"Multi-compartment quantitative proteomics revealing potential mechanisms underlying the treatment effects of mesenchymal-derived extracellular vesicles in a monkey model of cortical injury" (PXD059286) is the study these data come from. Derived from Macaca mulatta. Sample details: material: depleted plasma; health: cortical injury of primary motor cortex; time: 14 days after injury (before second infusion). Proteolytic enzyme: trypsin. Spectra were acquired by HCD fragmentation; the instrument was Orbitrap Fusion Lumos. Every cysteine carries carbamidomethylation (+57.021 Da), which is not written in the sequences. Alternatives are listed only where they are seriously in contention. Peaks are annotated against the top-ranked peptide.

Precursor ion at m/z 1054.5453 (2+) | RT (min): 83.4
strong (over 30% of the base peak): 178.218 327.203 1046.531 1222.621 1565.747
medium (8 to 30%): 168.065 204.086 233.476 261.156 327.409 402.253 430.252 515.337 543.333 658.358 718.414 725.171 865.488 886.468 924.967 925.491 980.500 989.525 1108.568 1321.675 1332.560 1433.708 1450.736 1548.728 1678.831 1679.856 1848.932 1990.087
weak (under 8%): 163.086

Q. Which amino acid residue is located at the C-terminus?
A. That is lysine (K).

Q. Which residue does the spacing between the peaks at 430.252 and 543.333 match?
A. A residue mass of 113.084, that of leucine or isoleucine (L/I), matches the observed gap of 113.081.

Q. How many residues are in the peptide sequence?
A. 18 residues.

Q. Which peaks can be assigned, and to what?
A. 261.156 y2, 718.414 y6, 865.488 y7, 980.500 y8, 1108.568 y9, 1222.621 y10, 1321.675 y11, 1450.736 y12, 1565.747 y13, 1678.831 y14, 1848.932 y16, 924.967 y16 2+, 430.252 b4, 543.333 b5, 658.358 b6, 886.468 b8, 1433.708 y12-NH3, 1548.728 y13-NH3, 402.253 a4, 515.337 a5

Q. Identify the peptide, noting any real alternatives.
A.
1. MKGLIDEVNQDFTSRINK, probability 0.99

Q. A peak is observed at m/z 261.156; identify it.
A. m/z 261.156 corresponds to y2, i.e. the last 2 residues (NK), charge 1+.

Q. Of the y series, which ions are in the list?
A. y2, y6, y7, y8, y9, y10, y11, y12, y13, y14 and y16.

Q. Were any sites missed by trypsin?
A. Missed cleavages: 2; C-terminal to K2 and R15.